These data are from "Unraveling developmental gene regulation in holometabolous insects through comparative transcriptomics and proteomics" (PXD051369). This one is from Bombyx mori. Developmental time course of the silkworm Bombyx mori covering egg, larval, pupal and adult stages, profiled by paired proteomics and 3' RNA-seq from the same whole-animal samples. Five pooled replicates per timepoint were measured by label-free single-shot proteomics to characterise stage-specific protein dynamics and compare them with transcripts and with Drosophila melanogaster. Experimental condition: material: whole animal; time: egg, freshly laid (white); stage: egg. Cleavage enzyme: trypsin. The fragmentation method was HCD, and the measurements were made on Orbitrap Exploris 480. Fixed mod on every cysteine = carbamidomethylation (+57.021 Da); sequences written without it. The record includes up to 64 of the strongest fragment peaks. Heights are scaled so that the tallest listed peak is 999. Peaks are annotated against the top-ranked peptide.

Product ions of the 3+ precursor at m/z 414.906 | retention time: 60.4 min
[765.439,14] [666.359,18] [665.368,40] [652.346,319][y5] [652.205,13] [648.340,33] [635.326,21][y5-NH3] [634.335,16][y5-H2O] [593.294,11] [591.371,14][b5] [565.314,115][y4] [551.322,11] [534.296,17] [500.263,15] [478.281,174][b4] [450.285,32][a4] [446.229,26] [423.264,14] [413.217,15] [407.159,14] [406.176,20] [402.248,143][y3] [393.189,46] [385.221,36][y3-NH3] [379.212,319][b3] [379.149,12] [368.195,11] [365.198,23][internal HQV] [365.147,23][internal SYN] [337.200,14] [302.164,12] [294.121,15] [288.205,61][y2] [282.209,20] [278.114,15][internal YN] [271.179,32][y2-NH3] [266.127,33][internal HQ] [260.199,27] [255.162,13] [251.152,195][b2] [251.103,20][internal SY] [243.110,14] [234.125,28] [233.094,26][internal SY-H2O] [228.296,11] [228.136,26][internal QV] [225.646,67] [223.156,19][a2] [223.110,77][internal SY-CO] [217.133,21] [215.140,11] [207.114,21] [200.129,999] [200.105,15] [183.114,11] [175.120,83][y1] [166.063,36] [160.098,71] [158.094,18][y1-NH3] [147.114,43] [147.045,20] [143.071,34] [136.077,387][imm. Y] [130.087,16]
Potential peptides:
1. IHQVISYNLR | 99%
Elemental formula: C56H91N17O15; Share of listed intensity explained: 55%; Cleavages seen: 8 of 9; Measured neutral mass: 1241.696 Da